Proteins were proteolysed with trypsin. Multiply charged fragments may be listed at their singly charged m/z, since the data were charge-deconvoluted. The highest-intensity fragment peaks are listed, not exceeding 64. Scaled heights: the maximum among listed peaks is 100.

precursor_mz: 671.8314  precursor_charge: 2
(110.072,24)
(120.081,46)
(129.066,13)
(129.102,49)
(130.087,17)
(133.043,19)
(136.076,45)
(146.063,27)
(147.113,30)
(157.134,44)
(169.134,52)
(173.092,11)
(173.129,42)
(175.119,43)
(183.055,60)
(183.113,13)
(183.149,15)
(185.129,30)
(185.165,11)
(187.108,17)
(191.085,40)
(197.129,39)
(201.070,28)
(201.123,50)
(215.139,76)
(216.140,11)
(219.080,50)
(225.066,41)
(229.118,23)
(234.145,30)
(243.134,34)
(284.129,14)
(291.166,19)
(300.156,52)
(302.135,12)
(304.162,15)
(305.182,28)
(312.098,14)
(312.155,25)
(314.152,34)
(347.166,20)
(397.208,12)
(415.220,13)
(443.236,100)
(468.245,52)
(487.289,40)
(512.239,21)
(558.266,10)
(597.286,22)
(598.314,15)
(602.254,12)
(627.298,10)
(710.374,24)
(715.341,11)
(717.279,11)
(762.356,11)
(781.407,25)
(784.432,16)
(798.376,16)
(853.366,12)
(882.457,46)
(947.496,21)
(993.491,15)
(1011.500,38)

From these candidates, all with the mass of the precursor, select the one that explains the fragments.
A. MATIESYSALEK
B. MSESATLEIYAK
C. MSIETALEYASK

Candidate C: MSIETALEYASK.

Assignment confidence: 99%
Peak annotations: y4 at 468.245, b2 at 219.080, y1-H2O at 129.102, y8 at 882.457, immonium Y at 136.076, a2 at 191.085, y9 at 1011.500, b3-H2O at 314.152, y1 at 147.113, y2 at 234.145, y3 at 305.182, b2-H2O at 201.070, y7 at 781.407, y6 at 710.374, y5 at 597.286, y1-NH3 at 130.087, y9-H2O at 993.491, IETA internal at 415.220, ETA internal at 302.135